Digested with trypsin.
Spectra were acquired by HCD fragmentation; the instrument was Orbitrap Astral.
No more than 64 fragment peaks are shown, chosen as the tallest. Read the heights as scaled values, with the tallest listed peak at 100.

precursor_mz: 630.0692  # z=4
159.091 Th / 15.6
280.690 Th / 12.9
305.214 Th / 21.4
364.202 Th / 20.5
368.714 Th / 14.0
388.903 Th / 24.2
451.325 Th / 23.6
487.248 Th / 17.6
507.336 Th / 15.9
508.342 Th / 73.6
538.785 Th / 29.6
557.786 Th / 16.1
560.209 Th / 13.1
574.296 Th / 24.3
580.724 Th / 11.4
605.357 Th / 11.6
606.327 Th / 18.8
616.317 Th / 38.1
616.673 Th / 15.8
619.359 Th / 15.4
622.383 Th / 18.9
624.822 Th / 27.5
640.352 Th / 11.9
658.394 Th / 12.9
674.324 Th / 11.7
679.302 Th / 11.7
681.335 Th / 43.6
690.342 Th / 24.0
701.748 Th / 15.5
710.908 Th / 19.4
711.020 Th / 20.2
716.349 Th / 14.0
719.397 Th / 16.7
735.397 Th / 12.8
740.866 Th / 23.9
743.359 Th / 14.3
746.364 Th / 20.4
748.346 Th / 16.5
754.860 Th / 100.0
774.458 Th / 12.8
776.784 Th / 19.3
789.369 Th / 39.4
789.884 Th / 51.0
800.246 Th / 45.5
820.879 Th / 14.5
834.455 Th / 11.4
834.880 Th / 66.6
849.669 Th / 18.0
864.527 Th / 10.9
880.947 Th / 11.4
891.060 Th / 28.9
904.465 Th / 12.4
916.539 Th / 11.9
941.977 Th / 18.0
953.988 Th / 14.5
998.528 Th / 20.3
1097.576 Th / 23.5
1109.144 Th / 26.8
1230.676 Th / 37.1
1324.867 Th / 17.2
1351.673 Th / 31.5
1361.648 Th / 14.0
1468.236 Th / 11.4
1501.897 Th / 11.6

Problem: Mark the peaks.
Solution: 451.325 = y1 | 508.342 = y2 | 622.383 = y3 | 368.714 = y4++ | 719.397 = b3 | 538.785 = b6++ | 574.296 = b7++ | 624.822 = b8++ | 690.342 = b9++ | 754.860 = b10++ | 834.880 = b11++ | 605.357 = y3-NH3 | 616.317 = b8-NH3++ | 1361.648 = b9-H2O | 681.335 = b9-H2O++ | 746.364 = b10-NH3++ | 305.214 = intact tag

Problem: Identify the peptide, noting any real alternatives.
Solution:
1) (tmtpro)-EREDEIATMEC(cam)INNGK(tmtpro) [99%]

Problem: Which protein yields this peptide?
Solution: 4-trimethylaminobutyraldehyde dehydrogenase (ALDH9A1, P49189), residues 86 to 101.

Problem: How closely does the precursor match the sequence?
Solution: Theoretical m/z = 630.0697, thus error = -0.8 ppm.

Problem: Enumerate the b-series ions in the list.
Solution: b3, b6, b7, b8, b9, b10 and b11.